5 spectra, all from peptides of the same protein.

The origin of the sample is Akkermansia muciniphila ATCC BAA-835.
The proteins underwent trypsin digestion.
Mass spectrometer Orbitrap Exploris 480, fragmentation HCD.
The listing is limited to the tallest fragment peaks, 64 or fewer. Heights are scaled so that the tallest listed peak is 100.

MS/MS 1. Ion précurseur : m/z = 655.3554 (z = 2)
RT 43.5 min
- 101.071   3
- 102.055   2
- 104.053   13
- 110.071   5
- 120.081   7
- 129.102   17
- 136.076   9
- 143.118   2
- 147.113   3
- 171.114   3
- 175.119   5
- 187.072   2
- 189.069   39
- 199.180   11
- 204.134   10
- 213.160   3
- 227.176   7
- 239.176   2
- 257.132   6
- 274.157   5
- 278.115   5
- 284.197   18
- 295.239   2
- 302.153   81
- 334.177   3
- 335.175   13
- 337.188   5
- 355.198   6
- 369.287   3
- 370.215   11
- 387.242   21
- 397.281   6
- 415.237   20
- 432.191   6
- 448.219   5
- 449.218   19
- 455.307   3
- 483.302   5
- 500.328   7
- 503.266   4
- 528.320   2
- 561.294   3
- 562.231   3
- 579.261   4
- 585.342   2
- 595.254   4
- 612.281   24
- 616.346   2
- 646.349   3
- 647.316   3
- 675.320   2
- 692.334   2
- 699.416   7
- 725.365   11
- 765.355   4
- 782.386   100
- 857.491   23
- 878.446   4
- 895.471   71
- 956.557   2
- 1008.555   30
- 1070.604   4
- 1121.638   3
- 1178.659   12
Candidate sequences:
1. MGLLLGLYNMGK [0.99]
Annotation: immonium M (104.053); y1-H2O+ (129.102); immonium Y (136.076); internal GL-CO (143.118); y1+ (147.113); internal GL (171.114); b2+ (189.069); internal LL-CO (199.180); y2+ (204.134); internal LL (227.176); a3+ (274.157); internal YN (278.115); internal GLL (284.197); b3+ (302.153); internal GLY (334.177); y3+ (335.175); a4+ (387.242); internal GLLL (397.281); b4+ (415.237); y4-NH3+ (432.191); internal GLYN (448.219); y4+ (449.218); a5+ (500.328); b5+ (528.320); b6+ (585.342); y5-NH3+ (595.254); y5+ (612.281); p-H2O++ (646.349); y6+ (725.365); y7-NH3+ (765.355); y7+ (782.386); y8-NH3+ (878.446); y8+ (895.471); y9+ (1008.555); y10+ (1121.638); y11+ (1178.659)

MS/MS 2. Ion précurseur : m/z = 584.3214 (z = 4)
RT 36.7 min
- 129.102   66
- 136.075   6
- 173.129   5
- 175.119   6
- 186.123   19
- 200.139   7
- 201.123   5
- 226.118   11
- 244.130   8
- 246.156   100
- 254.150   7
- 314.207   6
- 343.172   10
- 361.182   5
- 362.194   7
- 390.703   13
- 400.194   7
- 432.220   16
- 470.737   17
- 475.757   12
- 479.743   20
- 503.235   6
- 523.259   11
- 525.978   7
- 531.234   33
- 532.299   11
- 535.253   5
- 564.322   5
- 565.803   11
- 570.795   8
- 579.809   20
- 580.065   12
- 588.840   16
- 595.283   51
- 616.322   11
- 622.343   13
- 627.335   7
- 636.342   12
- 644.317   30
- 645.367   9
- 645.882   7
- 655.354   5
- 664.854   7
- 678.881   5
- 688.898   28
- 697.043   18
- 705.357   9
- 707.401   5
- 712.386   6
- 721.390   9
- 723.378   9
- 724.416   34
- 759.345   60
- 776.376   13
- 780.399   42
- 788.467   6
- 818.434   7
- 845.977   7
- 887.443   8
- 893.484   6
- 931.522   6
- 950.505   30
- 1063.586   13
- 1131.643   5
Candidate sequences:
1. RADGMLDKASILLGLGKYADAR [0.99]
Annotation: immonium Y (136.075); internal SI-CO (173.129); y1+ (175.119); internal GK (186.123); internal KA (200.139); internal SI (201.123); internal DK (244.130); y2+ (246.156); internal SIL (314.207); b3+ (343.172); y3+ (361.182); y6++ (362.194); y7++ (390.703); b4+ (400.194); y4+ (432.220); b9-H2O++ (470.737); y9++ (475.757); b9++ (479.743); a5+ (503.235); b10++ (523.259); y15+++ (525.978); b5+ (531.234); y10++ (532.299); y16+++ (564.322); b11-H2O++ (570.795); p-NH3++++ (580.065); y11++ (588.840); y5+ (595.283); a6+ (616.322); b12-H2O++ (627.335); b12++ (636.342); b6+ (644.317); y13++ (688.898); b20+++ (697.043); b14-H2O++ (712.386); b14++ (721.390); y6+ (723.378); y14++ (724.416); b7+ (759.345); y7+ (780.399); y15++ (788.467); y16++ (845.977); b8+ (887.443); y8+ (893.484); y9+ (950.505); y10+ (1063.586)

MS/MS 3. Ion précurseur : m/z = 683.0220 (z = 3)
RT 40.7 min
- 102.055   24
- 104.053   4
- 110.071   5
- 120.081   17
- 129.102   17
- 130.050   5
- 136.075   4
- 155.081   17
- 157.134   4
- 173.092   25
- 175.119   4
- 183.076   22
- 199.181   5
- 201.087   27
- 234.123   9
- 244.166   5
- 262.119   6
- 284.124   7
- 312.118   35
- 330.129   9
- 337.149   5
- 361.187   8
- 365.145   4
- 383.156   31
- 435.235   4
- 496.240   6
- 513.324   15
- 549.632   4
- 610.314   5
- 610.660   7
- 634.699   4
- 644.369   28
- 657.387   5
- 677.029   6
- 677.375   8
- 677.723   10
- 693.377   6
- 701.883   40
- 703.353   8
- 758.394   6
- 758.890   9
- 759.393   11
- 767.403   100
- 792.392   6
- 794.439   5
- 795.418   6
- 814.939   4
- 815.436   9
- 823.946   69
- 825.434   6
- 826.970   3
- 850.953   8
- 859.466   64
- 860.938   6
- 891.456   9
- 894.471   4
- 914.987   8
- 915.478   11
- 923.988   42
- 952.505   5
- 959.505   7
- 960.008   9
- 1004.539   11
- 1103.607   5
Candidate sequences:
1. EAEALMDFDRVIARWPK [0.99]
Annotation: a1+ (102.055); immonium M (104.053); immonium F (120.081); y1-H2O+ (129.102); a2+ (173.092); b2-H2O+ (183.076); b2+ (201.087); y2+ (244.166); b3-H2O+ (312.118); b3+ (330.129); b4-H2O+ (383.156); b5-H2O+ (496.240); y8++ (513.324); y10++ (644.369); y5+ (657.387); y11-NH3++ (693.377); y11++ (701.883); y12-H2O++ (758.394); y12-NH3++ (758.890); y12-NH3++ isotope (759.393); y12++ (767.403); y13-H2O++ (814.939); y13-NH3++ (815.436); y13++ (823.946); y14-NH3++ (850.953); y14++ (859.466); y15-H2O++ (914.987); y15-NH3++ (915.478); y15++ (923.988); y16++ (959.505); y16++ isotope (960.008)

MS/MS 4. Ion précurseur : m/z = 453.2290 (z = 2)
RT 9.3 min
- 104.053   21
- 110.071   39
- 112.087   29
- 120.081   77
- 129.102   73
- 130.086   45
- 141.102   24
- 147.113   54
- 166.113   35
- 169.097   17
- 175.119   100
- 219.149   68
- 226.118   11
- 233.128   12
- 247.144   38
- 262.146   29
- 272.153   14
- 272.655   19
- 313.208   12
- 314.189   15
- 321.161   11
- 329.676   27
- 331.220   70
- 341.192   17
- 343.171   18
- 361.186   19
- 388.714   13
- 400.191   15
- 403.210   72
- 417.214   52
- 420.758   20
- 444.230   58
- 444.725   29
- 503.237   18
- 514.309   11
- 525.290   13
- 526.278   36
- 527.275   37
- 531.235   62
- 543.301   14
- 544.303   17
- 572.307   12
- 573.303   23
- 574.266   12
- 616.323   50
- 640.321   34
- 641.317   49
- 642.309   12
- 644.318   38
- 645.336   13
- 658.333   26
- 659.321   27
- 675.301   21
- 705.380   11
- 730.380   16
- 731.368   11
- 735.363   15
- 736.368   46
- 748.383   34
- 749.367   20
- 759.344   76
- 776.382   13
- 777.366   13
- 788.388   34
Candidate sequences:
1. RADGMLDK [0.99]
Annotation: immonium M (104.053); immonium R-NH3 (112.087); y1-H2O+ (129.102); y1-NH3+ (130.086); y1+ (147.113); b3+ (343.171); b4+ (400.191); a5+ (503.237); b5+ (531.235); a6+ (616.323); b6+ (644.318); b7+ (759.344)

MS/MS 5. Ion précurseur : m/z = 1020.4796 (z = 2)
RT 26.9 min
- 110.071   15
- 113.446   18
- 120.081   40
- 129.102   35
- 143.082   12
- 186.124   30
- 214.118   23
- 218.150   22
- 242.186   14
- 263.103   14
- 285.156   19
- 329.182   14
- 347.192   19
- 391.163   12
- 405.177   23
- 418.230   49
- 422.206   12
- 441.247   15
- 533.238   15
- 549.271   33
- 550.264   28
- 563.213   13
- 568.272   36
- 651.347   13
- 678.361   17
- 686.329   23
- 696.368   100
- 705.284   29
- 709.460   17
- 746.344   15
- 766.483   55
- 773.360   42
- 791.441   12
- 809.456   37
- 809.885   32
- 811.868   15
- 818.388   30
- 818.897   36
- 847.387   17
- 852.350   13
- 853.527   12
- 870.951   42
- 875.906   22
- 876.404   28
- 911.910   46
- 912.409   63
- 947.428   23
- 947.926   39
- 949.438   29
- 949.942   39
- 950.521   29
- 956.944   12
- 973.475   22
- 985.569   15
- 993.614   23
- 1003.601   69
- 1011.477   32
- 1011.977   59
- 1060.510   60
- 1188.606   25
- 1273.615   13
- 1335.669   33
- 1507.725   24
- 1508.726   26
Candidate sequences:
1. AAFDQGDFKSSISHMAEAK [0.99]
Annotation: immonium H (110.071); immonium F (120.081); y1-H2O+ (129.102); b2+ (143.082); y2+ (218.150); internal FD (263.103); y3-H2O+ (329.182); y3+ (347.192); internal FDQ (391.163); b4+ (405.177); y4+ (418.230); b5+ (533.238); y5+ (549.271); y6+ (686.329); b7+ (705.284); b14++ (746.344); y7+ (773.360); y15-NH3++ (809.885); b15++ (811.868); y15++ (818.388); y15++ isotope (818.897); b16++ (847.387); b8+ (852.350); y16++ (875.906); y16++ isotope (876.404); b17++ (911.910); b17++ isotope (912.409); b18++ (947.428); b18++ isotope (947.926); y17++ (949.438); y17++ isotope (949.942); y9+ (973.475); p-H2O++ (1011.477); p-NH3++ (1011.977); y10+ (1060.510); y11+ (1188.606); y12+ (1335.669); y14+ (1507.725); y14+ isotope (1508.726)

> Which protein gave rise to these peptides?
Tetratricopeptide TPR_2 repeat protein (Amuc_1240, B2URI0).

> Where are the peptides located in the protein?
MGLLLGLYNMGK (266-277), EAEALMDFDRVIARWPK (466-482), AAFDQGDFKSSISHMAEAK (535-553), RADGMLDK (674-681), RADGMLDKASILLGLGKYADAR (674-695).

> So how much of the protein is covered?
9% of the sequence (70 out of 795 residues).